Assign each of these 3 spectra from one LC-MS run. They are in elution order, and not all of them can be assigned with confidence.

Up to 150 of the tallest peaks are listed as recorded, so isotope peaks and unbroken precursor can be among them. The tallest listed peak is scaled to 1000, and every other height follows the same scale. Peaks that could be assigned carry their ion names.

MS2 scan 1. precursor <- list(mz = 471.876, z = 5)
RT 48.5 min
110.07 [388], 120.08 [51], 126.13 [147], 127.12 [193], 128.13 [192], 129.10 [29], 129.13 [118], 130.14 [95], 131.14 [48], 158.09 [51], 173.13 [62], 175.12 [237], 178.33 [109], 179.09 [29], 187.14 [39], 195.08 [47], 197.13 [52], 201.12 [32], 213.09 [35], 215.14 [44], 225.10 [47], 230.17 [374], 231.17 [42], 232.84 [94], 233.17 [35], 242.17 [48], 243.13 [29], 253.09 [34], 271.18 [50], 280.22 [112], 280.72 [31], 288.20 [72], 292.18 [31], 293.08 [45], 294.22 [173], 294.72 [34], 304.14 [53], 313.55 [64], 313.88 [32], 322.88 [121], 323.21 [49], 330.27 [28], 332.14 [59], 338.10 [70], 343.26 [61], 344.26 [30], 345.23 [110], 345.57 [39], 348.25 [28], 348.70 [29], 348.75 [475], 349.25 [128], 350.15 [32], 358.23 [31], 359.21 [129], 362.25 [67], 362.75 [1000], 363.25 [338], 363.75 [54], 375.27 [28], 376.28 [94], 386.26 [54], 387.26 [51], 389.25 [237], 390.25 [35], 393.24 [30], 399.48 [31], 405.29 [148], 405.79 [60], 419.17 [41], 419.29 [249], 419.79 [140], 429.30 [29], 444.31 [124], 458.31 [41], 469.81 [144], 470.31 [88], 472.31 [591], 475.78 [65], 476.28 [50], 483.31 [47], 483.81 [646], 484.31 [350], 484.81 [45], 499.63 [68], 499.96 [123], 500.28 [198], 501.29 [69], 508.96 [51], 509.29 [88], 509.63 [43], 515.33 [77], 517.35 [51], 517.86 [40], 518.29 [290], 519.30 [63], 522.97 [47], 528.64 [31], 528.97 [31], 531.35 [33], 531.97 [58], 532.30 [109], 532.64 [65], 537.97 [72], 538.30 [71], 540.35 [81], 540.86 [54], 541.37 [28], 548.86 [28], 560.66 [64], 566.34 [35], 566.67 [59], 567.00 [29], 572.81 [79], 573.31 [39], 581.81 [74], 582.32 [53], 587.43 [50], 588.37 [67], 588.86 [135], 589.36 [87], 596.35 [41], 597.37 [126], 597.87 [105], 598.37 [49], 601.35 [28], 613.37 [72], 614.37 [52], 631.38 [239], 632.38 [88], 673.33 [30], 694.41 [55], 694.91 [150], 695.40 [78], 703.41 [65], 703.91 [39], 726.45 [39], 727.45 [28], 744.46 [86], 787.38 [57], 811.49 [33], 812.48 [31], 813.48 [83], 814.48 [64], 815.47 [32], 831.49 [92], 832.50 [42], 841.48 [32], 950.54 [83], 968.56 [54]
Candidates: not identified

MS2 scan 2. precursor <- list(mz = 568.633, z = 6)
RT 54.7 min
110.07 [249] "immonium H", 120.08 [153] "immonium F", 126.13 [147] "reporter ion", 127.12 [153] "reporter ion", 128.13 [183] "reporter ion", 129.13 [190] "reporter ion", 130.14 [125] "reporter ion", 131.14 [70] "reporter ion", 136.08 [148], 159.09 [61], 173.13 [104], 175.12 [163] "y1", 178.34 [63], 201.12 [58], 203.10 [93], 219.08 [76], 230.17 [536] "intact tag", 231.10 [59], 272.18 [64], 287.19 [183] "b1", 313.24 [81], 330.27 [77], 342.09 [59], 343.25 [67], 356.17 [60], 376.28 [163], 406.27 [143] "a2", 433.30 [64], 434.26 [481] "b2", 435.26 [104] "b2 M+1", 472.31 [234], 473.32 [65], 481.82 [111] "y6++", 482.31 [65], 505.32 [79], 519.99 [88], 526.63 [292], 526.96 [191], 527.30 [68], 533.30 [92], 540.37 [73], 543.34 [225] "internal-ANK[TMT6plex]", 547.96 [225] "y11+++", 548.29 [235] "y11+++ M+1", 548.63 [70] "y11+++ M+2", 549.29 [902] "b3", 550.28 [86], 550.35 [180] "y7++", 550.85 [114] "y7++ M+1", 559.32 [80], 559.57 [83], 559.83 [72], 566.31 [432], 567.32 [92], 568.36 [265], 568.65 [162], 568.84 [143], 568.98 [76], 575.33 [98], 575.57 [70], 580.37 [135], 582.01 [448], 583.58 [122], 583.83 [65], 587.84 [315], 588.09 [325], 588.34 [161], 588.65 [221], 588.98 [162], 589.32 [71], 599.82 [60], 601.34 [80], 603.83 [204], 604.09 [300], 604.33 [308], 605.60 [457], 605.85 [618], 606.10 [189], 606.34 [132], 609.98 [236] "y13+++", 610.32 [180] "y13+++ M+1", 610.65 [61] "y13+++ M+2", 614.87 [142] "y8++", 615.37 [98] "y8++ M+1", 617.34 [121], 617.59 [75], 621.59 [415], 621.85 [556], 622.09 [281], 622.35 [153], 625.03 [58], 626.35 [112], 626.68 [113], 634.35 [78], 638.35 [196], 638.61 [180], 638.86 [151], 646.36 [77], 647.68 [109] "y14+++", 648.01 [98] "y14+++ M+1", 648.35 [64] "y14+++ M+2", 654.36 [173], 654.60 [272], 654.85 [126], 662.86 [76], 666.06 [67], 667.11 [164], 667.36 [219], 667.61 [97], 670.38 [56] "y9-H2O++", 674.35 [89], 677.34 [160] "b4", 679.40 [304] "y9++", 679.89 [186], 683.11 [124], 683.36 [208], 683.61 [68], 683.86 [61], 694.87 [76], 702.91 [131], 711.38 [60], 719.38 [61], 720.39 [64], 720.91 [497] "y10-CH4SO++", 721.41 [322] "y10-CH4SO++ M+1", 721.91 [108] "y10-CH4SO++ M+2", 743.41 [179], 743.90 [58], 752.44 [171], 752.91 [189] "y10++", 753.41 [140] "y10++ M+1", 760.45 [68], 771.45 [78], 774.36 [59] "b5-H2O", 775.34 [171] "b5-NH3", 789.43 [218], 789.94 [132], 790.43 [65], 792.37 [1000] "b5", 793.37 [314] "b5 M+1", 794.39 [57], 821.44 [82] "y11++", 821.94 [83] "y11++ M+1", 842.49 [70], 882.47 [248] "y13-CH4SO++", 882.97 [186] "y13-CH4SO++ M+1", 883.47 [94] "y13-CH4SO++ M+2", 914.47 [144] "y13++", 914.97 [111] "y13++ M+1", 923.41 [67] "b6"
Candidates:
#1 [TMT6plex]-GFDQDMANK[TMT6plex]IGEHM[Oxidation]EEHGIK[TMT6plex]FIR with an M+1 precursor (0.98)
Calculated mass: 3404.7578 Da
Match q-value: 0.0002
Protein: Thioredoxin reductase 1, cytoplasmic (TXNRD1, Q16881)
Protein positions: 377-399
Order not fixed by the main ion series: A7-K9, G11-E12, G18-I22

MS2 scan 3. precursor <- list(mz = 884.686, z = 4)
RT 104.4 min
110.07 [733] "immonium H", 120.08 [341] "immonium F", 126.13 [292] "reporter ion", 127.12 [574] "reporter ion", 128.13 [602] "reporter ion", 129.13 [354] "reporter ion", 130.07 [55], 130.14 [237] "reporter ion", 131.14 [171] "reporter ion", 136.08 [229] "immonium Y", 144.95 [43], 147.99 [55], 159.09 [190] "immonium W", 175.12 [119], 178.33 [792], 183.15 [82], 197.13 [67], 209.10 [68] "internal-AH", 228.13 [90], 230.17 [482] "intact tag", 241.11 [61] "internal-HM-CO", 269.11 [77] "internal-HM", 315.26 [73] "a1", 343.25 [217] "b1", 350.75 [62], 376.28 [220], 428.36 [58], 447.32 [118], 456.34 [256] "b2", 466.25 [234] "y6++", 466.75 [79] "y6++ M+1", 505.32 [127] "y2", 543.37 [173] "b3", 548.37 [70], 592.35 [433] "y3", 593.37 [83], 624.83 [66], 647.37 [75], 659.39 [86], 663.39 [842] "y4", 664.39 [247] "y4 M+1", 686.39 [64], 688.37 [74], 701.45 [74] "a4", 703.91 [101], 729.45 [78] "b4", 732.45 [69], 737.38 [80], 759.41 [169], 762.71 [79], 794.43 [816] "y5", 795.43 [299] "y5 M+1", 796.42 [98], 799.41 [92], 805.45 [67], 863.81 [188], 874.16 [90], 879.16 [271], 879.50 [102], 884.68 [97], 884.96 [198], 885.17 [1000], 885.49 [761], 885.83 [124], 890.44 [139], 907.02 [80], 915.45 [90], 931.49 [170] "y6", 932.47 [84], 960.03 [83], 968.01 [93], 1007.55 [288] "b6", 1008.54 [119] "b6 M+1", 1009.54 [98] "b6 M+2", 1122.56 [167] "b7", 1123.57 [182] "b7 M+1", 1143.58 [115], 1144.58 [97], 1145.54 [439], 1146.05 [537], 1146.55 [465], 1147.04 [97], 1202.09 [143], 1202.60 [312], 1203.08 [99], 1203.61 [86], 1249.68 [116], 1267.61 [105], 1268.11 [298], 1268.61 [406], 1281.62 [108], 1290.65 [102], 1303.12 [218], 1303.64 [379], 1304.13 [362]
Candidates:
#1 [TMT6plex]-LISWYDN[Deamidated]EFGYSNRVVDLMAHMASK[TMT6plex]E with an M+1 precursor (0.75)
#2 [TMT6plex]-LISWYDNEFGYSN[Deamidated]RVVDLMAHMASK[TMT6plex]E with an M+1 precursor (0.10)
#3 none of these (0.15)
Protein: Glyceraldehyde-3-phosphate dehydrogenase (GAPDH, P04406)
Protein positions: 310-335

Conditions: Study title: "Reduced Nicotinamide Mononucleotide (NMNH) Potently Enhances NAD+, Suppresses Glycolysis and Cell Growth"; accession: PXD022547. Sample: Homo sapiens. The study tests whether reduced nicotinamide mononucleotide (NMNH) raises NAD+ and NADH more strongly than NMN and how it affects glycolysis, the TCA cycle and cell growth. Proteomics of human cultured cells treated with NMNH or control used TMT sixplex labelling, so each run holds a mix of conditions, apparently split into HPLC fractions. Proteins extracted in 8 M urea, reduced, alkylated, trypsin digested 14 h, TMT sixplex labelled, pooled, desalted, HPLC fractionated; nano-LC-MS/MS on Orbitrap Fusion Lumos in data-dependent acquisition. Sample details: material: cultured cells. The peptides come from proteins digested with trypsin. Spectra were acquired by HCD fragmentation; the instrument was Orbitrap Fusion Lumos.